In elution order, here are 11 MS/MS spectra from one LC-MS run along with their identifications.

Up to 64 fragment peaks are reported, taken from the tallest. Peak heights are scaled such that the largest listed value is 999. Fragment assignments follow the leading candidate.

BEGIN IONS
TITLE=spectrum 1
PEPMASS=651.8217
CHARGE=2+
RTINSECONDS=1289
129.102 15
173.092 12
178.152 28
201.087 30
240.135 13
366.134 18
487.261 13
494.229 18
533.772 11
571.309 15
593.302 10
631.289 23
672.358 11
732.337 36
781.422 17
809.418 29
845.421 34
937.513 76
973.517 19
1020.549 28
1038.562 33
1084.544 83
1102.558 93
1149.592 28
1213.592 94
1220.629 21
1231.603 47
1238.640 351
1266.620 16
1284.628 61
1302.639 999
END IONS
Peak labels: 366.134 -> y3, 494.229 -> y4, 631.289 -> y5, 732.337 -> y6, 845.421 -> y7, 973.517 -> y8, 487.261 -> y8^2, 1102.558 -> y9, 1231.603 -> y10, 201.087 -> b2, 571.309 -> b5, 672.358 -> b6, 809.418 -> b7, 937.513 -> b8, 1084.544 -> b9, 1213.592 -> b10, 1038.562 -> y9-CH4SO, 1020.549 -> b9-CH4SO, 533.772 -> b9-H2O^2, 1149.592 -> b10-CH4SO, 173.092 -> a2, 781.422 -> a7, 1302.639 -> precursor
Match: AEEKLTHKM[+15.9949]EA (99%)

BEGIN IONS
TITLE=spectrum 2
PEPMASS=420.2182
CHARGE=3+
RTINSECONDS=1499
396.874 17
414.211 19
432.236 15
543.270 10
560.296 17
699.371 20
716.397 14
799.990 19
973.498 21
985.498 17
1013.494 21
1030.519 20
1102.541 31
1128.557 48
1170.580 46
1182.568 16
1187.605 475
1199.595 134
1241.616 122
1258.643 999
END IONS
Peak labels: 432.236 -> y3, 560.296 -> y4, 716.397 -> y5, 973.498 -> y7, 1102.541 -> y8, 414.211 -> b3, 1013.494 -> b7, 543.270 -> y4-NH3, 699.371 -> y5-NH3, 985.498 -> a7, 1258.643 -> precursor
Match: REQERQWRA (90%)

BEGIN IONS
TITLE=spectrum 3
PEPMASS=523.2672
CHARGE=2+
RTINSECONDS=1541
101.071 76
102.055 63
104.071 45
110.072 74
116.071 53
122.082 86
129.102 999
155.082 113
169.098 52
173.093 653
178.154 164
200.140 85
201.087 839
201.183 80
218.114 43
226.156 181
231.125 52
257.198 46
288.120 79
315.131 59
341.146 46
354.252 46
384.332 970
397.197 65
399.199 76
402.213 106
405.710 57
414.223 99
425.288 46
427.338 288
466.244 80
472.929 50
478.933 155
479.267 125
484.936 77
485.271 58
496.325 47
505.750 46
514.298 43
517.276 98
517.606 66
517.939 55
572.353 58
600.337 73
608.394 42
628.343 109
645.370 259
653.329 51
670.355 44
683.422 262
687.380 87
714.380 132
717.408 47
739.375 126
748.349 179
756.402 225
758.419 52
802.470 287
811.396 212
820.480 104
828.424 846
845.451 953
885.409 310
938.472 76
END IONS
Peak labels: 218.114 -> y2, 687.380 -> y6, 758.419 -> y7, 845.451 -> y8, 201.087 -> b2, 288.120 -> b3, 600.337 -> b6, 714.380 -> b7, 828.424 -> b8, 315.131 -> y3-NH3, 670.355 -> y6-NH3, 414.223 -> y8-H2O^2, 341.146 -> b4-H2O, 811.396 -> b8-NH3, 405.710 -> b8-H2O^2, 938.472 -> b9-H2O, 173.093 -> a2, 101.071 -> Imm-Q, 102.055 -> Imm-E
Match: AESAKLNNQA (99%)

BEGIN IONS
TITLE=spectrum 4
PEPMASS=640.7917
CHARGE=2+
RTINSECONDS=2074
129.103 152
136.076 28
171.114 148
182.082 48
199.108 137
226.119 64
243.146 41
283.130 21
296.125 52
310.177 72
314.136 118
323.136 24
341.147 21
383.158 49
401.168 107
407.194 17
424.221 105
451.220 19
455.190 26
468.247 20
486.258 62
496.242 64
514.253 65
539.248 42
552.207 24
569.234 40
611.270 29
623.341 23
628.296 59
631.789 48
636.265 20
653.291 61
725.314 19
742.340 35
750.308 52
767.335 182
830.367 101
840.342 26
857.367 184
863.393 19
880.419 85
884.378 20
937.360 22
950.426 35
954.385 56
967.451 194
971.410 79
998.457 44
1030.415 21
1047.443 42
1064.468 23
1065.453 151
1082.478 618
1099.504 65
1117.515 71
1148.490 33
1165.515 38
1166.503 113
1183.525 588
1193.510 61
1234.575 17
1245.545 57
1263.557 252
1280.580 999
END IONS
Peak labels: 182.082 -> y1, 310.177 -> y2, 424.221 -> y3, 539.248 -> y4, 653.291 -> y5, 767.335 -> y6, 880.419 -> y7, 967.451 -> y8, 1082.478 -> y9, 1183.525 -> y10, 199.108 -> b2, 314.136 -> b3, 401.168 -> b4, 514.253 -> b5, 628.296 -> b6, 742.340 -> b7, 857.367 -> b8, 971.410 -> b9, 1099.504 -> b10, 407.194 -> y3-NH3, 636.265 -> y5-NH3, 750.308 -> y6-NH3, 863.393 -> y7-NH3, 950.426 -> y8-NH3, 1064.468 -> y9-H2O, 1065.453 -> y9-NH3, 1165.515 -> y10-H2O, 1166.503 -> y10-NH3, 296.125 -> b3-H2O, 383.158 -> b4-H2O, 496.242 -> b5-H2O, 611.270 -> b6-NH3, 725.314 -> b7-NH3, 840.342 -> b8-NH3, 954.385 -> b9-NH3, 171.114 -> a2, 486.258 -> a5, 631.789 -> precursor-H2O^2, 1280.580 -> precursor, 243.146 -> int. NK, 136.076 -> Imm-Y
Match: PTDSLNNDNKY (99%)

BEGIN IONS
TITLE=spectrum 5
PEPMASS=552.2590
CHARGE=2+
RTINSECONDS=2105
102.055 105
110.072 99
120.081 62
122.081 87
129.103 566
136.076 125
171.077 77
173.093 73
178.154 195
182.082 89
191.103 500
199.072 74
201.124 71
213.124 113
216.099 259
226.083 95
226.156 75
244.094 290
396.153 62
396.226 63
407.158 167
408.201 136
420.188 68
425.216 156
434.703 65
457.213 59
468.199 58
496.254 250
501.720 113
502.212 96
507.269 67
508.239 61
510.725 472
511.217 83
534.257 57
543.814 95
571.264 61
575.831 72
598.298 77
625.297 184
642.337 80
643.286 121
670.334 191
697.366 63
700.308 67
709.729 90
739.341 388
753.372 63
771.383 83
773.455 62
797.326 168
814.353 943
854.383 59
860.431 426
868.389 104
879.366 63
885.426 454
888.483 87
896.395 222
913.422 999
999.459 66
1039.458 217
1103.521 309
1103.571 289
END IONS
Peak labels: 191.103 -> y2, 598.298 -> y6, 697.366 -> y7, 860.431 -> y8, 244.094 -> b2, 407.158 -> b3, 643.286 -> b5, 700.308 -> b6, 814.353 -> b7, 913.422 -> b8, 457.213 -> b8^2, 173.093 -> y2-H2O, 226.083 -> b2-H2O, 797.326 -> b7-NH3, 896.395 -> b8-NH3, 216.099 -> a2, 885.426 -> a8, 1103.521 -> precursor, 201.124 -> int. VT, 408.201 -> int. VHGN, 102.055 -> Imm-E, 110.072 -> Imm-H, 136.076 -> Imm-Y
Match: NEYVHGNVTA (99%)

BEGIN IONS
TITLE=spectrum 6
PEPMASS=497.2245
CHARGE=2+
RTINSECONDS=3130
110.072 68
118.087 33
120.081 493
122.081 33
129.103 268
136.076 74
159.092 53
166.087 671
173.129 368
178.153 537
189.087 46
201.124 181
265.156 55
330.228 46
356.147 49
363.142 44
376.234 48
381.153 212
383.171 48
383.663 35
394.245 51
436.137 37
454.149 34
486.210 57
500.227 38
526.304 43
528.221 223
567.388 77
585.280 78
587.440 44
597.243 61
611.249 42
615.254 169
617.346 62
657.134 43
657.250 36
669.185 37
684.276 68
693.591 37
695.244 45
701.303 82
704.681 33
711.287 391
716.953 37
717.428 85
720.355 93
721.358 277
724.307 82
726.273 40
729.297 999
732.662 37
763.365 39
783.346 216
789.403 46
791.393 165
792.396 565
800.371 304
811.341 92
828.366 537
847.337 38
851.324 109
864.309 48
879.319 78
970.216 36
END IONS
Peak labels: 166.087 -> y1, 265.156 -> y2, 381.153 -> b3, 528.221 -> b4, 615.254 -> b5, 729.297 -> b6, 828.366 -> b7, 363.142 -> b3-H2O, 597.243 -> b5-H2O, 711.287 -> b6-H2O, 356.147 -> b6-H2O^2, 811.341 -> b7-NH3, 500.227 -> a4, 701.303 -> a6, 800.371 -> a7, 486.210 -> int. HFSN, 110.072 -> Imm-H, 120.081 -> Imm-F
Match: NEHFSNVF (98%)

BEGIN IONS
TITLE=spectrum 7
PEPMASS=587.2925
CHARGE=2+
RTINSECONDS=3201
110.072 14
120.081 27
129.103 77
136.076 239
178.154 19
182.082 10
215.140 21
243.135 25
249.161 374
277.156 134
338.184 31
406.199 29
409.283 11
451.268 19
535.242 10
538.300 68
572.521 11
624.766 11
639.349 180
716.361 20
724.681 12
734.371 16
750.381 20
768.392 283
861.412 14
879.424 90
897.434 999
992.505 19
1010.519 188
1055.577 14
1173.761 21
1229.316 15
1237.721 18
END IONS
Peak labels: 182.082 -> y1, 338.184 -> y2, 451.268 -> y3, 538.300 -> y4, 639.349 -> y5, 768.392 -> y6, 897.434 -> y7, 1010.519 -> y8, 277.156 -> b2, 406.199 -> b3, 535.242 -> b4, 992.505 -> b8, 750.381 -> y6-H2O, 879.424 -> y7-H2O, 249.161 -> a2, 215.140 -> int. LE-CO, 243.135 -> int. LE, 136.076 -> Imm-Y
Match: YLEETSIRY (99%)

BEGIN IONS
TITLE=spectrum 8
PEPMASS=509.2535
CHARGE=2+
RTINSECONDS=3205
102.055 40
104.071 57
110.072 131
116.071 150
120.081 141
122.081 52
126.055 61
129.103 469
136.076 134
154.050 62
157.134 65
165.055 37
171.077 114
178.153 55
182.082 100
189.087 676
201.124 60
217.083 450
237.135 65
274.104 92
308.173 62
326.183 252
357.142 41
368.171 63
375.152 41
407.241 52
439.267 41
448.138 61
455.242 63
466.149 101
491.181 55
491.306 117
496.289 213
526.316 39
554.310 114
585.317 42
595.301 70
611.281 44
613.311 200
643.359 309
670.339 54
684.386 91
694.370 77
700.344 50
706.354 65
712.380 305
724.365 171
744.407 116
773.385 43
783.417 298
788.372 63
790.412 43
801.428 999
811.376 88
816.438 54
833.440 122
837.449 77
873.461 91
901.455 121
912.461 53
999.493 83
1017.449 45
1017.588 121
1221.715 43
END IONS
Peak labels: 326.183 -> y3, 439.267 -> y4, 496.289 -> y5, 643.359 -> y6, 744.407 -> y7, 801.428 -> y8, 217.083 -> b2, 274.104 -> b3, 375.152 -> b4, 308.173 -> y3-H2O, 783.417 -> y8-H2O, 912.461 -> y9-H2O, 357.142 -> b4-H2O, 811.376 -> b8-H2O, 189.087 -> a2, 237.135 -> int. HV, 407.241 -> int. GIHV, 455.242 -> int. FGIH, 102.055 -> Imm-E, 110.072 -> Imm-H, 120.081 -> Imm-F
Match: SEGTFGIHVA (99%)

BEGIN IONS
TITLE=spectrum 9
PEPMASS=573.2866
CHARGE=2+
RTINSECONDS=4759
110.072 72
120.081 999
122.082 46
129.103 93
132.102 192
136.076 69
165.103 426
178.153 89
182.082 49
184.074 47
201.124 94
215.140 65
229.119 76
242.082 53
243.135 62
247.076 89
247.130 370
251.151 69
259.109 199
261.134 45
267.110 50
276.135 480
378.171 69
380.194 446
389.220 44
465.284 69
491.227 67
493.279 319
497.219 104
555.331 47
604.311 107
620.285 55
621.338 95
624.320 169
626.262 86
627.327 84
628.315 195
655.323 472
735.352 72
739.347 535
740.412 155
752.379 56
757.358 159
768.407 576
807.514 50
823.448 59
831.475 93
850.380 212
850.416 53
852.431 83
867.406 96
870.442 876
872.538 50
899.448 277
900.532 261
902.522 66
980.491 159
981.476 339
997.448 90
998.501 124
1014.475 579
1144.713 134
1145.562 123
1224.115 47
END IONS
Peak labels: 132.102 -> y1, 247.130 -> y2, 378.171 -> y3, 628.315 -> y5, 757.358 -> y6, 870.442 -> y7, 998.501 -> y8, 276.135 -> b2, 389.220 -> b3, 655.323 -> b5, 768.407 -> b6, 899.448 -> b7, 1014.475 -> b8, 229.119 -> y2-H2O, 739.347 -> y6-H2O, 852.431 -> y7-H2O, 980.491 -> y8-H2O, 981.476 -> y8-NH3, 259.109 -> b2-NH3, 997.448 -> b8-NH3, 627.327 -> a5, 740.412 -> a6, 215.140 -> int. LE-CO, 243.135 -> int. LE, 247.076 -> int. MD, 251.151 -> int. HI, 267.110 -> int. EH, 380.194 -> int. LEH, 493.279 -> int. LEHI, 497.219 -> int. HIMD, 110.072 -> Imm-H, 120.081 -> Imm-F
Match: FQLEHIMDL (99%)

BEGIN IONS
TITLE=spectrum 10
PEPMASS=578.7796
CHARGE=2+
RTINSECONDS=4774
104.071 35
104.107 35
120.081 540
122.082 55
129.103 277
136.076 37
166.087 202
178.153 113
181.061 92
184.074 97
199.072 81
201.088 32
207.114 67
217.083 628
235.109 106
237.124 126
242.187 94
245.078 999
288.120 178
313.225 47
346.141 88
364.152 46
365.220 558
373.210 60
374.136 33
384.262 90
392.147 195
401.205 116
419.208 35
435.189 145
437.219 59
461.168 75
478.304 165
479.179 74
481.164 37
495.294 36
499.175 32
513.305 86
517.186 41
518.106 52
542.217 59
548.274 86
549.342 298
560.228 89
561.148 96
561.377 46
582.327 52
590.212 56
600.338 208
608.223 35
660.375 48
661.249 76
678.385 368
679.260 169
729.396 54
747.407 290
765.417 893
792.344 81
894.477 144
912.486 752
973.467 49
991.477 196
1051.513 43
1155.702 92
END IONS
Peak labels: 166.087 -> y1, 237.124 -> y2, 365.220 -> y3, 478.304 -> y4, 549.342 -> y5, 678.385 -> y6, 765.417 -> y7, 912.486 -> y8, 245.078 -> b2, 392.147 -> b3, 479.179 -> b4, 608.223 -> b5, 679.260 -> b6, 792.344 -> b7, 991.477 -> b9, 660.375 -> y6-H2O, 747.407 -> y7-H2O, 894.477 -> y8-H2O, 374.136 -> b3-H2O, 461.168 -> b4-H2O, 590.212 -> b5-H2O, 661.249 -> b6-H2O, 973.467 -> b9-H2O, 217.083 -> a2, 364.152 -> a3, 201.088 -> int. EA, 207.114 -> int. FS-CO, 235.109 -> int. FS, 242.187 -> int. IK, 288.120 -> int. SEA, 313.225 -> int. AIK, 384.262 -> int. AIKA, 401.205 -> int. SEAI, 435.189 -> int. FSEA, 120.081 -> Imm-F
Match: DEFSEAIKAF (99%)

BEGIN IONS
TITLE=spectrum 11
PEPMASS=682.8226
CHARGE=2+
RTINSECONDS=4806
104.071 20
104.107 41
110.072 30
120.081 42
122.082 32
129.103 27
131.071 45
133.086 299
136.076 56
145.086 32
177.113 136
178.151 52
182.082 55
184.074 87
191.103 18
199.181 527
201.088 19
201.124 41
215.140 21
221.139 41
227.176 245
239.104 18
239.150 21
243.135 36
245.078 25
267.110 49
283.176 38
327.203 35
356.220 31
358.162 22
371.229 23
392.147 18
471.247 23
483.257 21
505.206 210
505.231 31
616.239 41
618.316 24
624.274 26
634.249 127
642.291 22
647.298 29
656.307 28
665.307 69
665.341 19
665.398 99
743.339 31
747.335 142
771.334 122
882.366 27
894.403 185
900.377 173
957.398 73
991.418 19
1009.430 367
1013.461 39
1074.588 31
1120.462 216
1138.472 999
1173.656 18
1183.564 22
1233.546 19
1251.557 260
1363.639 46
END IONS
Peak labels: 182.082 -> y1, 239.104 -> y2, 505.206 -> y4, 634.249 -> y5, 747.335 -> y6, 894.403 -> y7, 1009.430 -> y8, 1138.472 -> y9, 1251.557 -> y10, 227.176 -> b2, 356.220 -> b3, 471.247 -> b4, 618.316 -> b5, 1183.564 -> b10, 616.239 -> y5-H2O, 991.418 -> y8-H2O, 1120.462 -> y9-H2O, 1233.546 -> y10-H2O, 199.181 -> a2, 215.140 -> int. LE-CO, 243.135 -> int. LE, 245.078 -> int. ED, 267.110 -> int. EH, 358.162 -> int. LED, 392.147 -> int. EDF, 505.231 -> int. LEDF, 110.072 -> Imm-H, 120.081 -> Imm-F, 136.076 -> Imm-Y
Match: LLEDFLEHEGY (99%)

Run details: Species: Homo sapiens. HLA class I complexes immunoprecipitated with W6/32 antibody, eluted with acetic acid, peptides separated on ProSwift RP-1S into two pooled fractions (even/odd), label-free, Orbitrap Fusion Lumos. Sample conditions: strain: HCT116; material: colon cancer cells. Prep note: protease digestion skipped. Tandem mass spectra were obtained on Orbitrap Fusion Lumos.